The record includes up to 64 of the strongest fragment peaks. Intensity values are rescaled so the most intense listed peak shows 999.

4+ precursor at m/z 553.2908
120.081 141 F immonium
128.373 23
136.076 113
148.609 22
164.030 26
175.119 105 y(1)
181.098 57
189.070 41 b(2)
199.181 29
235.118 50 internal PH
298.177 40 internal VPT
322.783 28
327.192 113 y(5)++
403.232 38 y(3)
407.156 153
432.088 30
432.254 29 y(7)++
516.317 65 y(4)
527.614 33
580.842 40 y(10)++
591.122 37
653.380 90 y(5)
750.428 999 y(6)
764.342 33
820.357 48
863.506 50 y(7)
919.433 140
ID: MGTEFTHFVPTVLPHIIDR - 0.90
Formula: C102H156N26O27S
Calculated monoisotopic mass: 2209.1354 Da
Explained intensity: 70%
Backbone bonds with an ion: 8 of 18
Precursor neutral mass: 2209.134 Da
Residues whose order the peaks leave open: M1-G2, T3-V9, P10-V12, I17-D18

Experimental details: Species listed for the study: Spodoptera frugiperda and Trichoplusia ni. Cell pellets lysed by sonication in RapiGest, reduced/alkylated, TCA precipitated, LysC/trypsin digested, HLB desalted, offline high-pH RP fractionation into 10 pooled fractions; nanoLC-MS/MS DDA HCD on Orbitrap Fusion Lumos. Conditions of this sample: strain: High Five; material: cells; extract: tryptic peptides, high pH reversed-phase prefractionated; method: MaxQuant Andromeda peak list, HCD FTMS. Enzyme: trypsin. Processing: isotope clusters collapsed and converted to charge 1; other peaks left as measured.